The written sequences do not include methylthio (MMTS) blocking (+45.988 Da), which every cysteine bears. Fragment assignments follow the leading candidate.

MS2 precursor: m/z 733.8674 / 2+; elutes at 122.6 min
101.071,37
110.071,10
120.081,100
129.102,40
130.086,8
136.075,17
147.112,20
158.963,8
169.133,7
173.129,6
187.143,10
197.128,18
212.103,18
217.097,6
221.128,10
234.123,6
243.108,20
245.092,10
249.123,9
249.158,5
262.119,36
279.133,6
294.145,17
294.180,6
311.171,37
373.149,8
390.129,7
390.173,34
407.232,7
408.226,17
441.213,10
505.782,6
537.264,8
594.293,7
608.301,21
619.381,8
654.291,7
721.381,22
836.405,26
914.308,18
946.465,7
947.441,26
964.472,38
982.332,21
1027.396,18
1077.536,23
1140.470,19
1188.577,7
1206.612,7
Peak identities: 147.11 -> y(1), 294.18 -> y(2), 408.23 -> y(3), 537.26 -> y(4), 608.30 -> y(5), 721.38 -> y(6), 836.41 -> y(7), 964.47 -> y(8), 1077.54 -> y(9), 262.12 -> b(2), 390.17 -> b(3), 129.10 -> y(1)-H2O, 130.09 -> y(1)-NH3, 946.47 -> y(8)-H2O, 947.44 -> y(8)-NH3, 1188.58 -> y(10)-NH3, 594.29 -> y(10)-H2O++, 245.09 -> b(2)-NH3, 373.15 -> b(3)-NH3, 234.12 -> a(2), 243.11 -> int(NQ), 101.07 -> immonium Q, 120.08 -> immonium F
Putative peptide: FNQIQDLAENFK
Posterior probability: 99%
Close rivals: -
Theoretical neutral mass: 1465.7201 Da
Precursor error: +0.1 ppm
Explained intensity: 63%
Bond coverage: 10 of 11
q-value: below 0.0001
Protein match: Cargo-transport protein YPP1 (YPP1, P46951)
Precursor neutral mass: 1465.720 Da

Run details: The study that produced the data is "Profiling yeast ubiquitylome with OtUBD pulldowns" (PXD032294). Species sampled: Saccharomyces cerevisiae. Recorded for this sample: material: whole cell lysate, affinity pulldown eluate; medium: YPD; time: mid-exponential phase. The digest was prepared with trypsin. Mass spectrometer used: Q Exactive.